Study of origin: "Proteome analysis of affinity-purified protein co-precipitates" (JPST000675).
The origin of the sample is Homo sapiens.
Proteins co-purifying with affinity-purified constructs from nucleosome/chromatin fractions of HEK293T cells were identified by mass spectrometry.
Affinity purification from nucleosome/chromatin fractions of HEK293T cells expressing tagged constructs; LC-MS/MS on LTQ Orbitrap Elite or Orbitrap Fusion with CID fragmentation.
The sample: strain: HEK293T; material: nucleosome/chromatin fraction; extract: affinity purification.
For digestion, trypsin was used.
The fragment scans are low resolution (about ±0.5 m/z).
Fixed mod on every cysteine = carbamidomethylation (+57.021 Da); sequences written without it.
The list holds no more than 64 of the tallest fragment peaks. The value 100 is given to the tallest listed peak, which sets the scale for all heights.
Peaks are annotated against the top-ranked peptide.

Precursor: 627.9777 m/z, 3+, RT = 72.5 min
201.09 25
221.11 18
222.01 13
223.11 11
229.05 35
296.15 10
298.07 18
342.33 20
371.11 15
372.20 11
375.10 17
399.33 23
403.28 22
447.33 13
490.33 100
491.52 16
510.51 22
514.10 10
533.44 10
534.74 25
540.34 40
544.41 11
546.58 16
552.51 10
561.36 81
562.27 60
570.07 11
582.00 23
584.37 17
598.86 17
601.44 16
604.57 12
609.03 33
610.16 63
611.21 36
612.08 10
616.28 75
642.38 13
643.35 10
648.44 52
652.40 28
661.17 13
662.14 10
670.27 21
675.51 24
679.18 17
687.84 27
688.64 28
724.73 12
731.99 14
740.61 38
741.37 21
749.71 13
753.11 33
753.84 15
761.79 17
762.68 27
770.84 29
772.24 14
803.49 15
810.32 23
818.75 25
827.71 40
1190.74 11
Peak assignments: y3 (403.28), y4 (490.33), y5 (561.36), y6 (648.44), y12^2 (604.57), y13^2 (661.17), y15^2 (770.84), y16^2 (827.71), b2 (229.05), b3 (342.33), b4 (399.33), b6 (675.51), b15^2 (740.61), b12-18^2 (609.03), a2 (201.09), b5-18 or y5-17 (544.41), y4+i (491.52)
Leading candidate: DLLGYLNGEASTSASIDR - high, 99%
PTMs: none
Chemical formula: C79H128N22O31
Calculated monoisotopic mass: 1880.9116 Da
Precursor error: -0.2 ppm
Share of listed intensity explained: 37%
Cleavages seen: 9 of 17
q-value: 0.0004
From protein: Parafibromin (CDC73, Q6P1J9)